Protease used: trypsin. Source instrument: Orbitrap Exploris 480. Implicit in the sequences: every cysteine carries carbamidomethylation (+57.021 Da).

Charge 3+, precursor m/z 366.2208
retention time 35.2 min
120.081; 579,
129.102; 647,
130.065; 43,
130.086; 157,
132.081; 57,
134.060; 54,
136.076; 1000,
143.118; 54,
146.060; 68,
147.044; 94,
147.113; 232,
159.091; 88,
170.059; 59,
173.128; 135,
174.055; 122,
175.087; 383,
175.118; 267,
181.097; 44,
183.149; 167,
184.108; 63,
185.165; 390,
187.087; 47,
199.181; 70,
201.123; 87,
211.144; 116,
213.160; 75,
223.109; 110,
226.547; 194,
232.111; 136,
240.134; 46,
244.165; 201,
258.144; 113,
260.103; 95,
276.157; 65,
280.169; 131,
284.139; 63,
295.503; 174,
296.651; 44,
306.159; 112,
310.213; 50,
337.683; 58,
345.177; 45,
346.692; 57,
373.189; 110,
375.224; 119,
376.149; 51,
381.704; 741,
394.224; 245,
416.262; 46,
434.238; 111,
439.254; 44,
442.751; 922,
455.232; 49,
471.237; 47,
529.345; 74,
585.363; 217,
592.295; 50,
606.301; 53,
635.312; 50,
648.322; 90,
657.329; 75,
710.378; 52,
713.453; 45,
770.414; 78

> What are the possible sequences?
* LVPLDRVER | 0.99

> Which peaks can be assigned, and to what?
y7^2 442.751, a2 185.165, y1 175.118, y6^2 394.224, y7^3 295.503, y4^2 280.169, y7-17^2 434.238, y6-17 770.414, y5-17 657.329, b2 213.160, y5^2 337.683, int(PLDRVE) 710.378, b3 310.213